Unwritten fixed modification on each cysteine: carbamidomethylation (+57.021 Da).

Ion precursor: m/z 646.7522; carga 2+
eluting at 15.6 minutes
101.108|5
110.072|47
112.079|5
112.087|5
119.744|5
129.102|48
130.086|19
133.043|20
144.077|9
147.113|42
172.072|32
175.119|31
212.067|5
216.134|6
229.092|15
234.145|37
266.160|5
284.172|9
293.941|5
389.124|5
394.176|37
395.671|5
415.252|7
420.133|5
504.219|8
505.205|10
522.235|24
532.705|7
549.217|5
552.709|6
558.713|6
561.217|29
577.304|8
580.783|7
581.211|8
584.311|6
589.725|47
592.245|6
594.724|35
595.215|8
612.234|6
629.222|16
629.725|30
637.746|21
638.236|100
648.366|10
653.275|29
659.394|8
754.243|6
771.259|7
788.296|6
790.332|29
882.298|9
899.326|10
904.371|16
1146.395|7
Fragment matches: 638.24 (prec-NH3++) | 129.10 (y1-H2O) | 110.07 (immonium H) | 589.73 (y10++) | 147.11 (y1) | 394.18 (y3) | 234.15 (y2) | 172.07 (b2) | 561.22 (y9++) | 653.28 (y5) | 790.33 (y6) | 522.24 (y4) | 637.75 (prec-H2O++) | 133.04 (immonium C(cam)) | 130.09 (y1-NH3) | 904.37 (y7) | 229.09 (b3) | 899.33 (b8) | 505.21 (y4-NH3) | 144.08 (a2) | 882.30 (b8-NH3) | 504.22 (y4-H2O) | 581.21 (y10-NH3++) | 1146.40 (b10) | 532.71 (y8++) | 771.26 (b7) | 552.71 (y9-NH3++) | 754.24 (b7-NH3) | 216.13 (y2-H2O) | 212.07 (b3-NH3) | 395.67 (y6++) | 101.11 (immonium K) | 389.12 (b4)
Rank 1: NGGCNHMQCSK
Match probability: 0.99
Matched intensity: 75%; Taxon: Homo sapiens; Observed mass: 1291.490 Da

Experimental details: The sample was prepared from Homo sapiens. Experimental condition: material: cell line; strain: TOV112D. Proteins were proteolysed with trypsin. These are HCD spectra.